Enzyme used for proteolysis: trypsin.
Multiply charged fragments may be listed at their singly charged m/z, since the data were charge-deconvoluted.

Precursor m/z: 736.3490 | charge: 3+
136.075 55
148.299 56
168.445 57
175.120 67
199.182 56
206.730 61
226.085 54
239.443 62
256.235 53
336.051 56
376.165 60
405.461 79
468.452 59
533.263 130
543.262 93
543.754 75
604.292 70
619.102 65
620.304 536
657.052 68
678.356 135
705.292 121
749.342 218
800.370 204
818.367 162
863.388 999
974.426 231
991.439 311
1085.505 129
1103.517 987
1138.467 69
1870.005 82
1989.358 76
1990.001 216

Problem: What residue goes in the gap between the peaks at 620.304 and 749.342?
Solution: The step is 129.038; glutamate (E) has residue mass 129.043 and matches it.

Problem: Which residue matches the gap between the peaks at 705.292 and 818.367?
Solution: The observed gap, 113.075, agrees with the residue mass of leucine or isoleucine (L/I), 113.084.

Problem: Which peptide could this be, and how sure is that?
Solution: EDVHHSIIGDLQNESEQTR (almost certain)

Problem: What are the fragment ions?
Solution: 175.120 y1 | 533.263 y4 | 543.262 b10-H2O(2+) | 543.754 y9-H2O(2+) | 620.304 y5 | 705.292 b6 | 749.342 y6 | 800.370 b7-H2O | 818.367 b7 | 863.388 y7 | 974.426 y8-NH3 | 991.439 y8 | 1085.505 b10-H2O | 1103.517 b10

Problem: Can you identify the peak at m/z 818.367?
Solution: m/z 818.367: b7, the first 7 residues (EDVHHSI), charge 1+.

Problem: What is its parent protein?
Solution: DNA polymerase (LOC113504395, A0A7E5WQL6, Trichoplusia ni), residues 469 to 487.